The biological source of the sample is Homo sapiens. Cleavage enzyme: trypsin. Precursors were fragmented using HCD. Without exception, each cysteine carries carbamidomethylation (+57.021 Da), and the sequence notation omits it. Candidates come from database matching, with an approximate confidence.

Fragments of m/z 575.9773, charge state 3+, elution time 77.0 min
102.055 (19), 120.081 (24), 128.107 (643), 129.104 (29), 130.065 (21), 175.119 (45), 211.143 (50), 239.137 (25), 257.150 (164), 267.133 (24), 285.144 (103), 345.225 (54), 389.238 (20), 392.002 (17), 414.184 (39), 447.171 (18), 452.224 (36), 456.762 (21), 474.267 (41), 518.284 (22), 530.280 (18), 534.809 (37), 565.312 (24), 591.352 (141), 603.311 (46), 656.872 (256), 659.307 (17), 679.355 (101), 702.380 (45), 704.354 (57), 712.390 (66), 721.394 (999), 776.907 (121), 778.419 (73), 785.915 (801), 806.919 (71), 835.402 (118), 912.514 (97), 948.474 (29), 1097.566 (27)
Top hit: [Acetyl]-LEEMLRPLVEEGLR
Confidence: 99%
Formula: C75H128N20O24S
Calculated mass: 1724.9131 Da
Matched intensity: 84%
Bonds covered: 11 of 13
From protein: Delta-aminolevulinic acid dehydratase (ALAD, P13716)
Residues: 61-74
Taxon: Homo sapiens
Measured neutral mass: 1724.910 Da
Residues the ladder does not order: P7-L8, G12-L13
Peak annotations: {"immonium E": 102.055, "a1": 128.107, "y1": 175.119, "internal-PL": 211.143, "a2": 257.150, "b2-H2O": 267.133, "b2": 285.144, "y3": 345.225, "b3": 414.184, "y8 2+": 456.762, "y4": 474.267, "y9 2+": 534.809, "y10 2+": 591.352, "y5": 603.311, "y11 2+": 656.872, "y6": 702.380, "y12-H2O 2+": 712.390, "y12 2+": 721.394, "y13-H2O 2+": 776.907, "y13 2+": 785.915, "y8": 912.514}